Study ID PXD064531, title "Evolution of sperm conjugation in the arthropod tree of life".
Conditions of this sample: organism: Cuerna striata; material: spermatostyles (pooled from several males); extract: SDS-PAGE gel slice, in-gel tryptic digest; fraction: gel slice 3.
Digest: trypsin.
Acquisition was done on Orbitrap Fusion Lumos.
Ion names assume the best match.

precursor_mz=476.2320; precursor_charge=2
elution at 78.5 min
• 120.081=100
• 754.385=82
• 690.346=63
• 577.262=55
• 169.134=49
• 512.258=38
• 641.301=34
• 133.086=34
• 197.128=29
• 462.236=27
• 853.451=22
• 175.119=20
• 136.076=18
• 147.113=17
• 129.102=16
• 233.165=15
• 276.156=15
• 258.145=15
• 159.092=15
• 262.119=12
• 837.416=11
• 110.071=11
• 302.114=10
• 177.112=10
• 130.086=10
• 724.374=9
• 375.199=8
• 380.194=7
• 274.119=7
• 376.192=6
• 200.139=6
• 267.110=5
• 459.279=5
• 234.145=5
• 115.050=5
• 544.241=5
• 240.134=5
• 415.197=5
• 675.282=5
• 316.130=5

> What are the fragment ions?
147.113 [y(1)+ +K], 276.156 [y(2)+ +E], 462.236 [y(3)+ +W], 577.262 [y(4)+ +D], 690.346 [y(5)+ +L], 837.416 [y(6)+ +F], 115.050 [b(2)+ +GG], 262.119 [b(3)+ +F], 375.199 [b(4)+ +L], 129.102 [y(1)-H2O+], 130.086 [y(1)-NH3+], 258.145 [y(2)-H2O+], 274.119 [internal-DW-CO], 302.114 [internal-DW], 316.130 [internal-WE], 415.197 [internal-LDW], 544.241 [internal-LDWE], 120.081 [immonium F], 159.092 [immonium W]

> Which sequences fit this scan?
{"GGFLDWEK": "99%"}

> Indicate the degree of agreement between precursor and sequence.
A theoretical m/z of 476.2322 puts the error at -0.4 ppm.

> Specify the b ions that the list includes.
b2, b3 and b4.

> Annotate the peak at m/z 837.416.
That peak, m/z 837.416, is y(6)+: the last 6 residues (FLDWEK), charge 1+.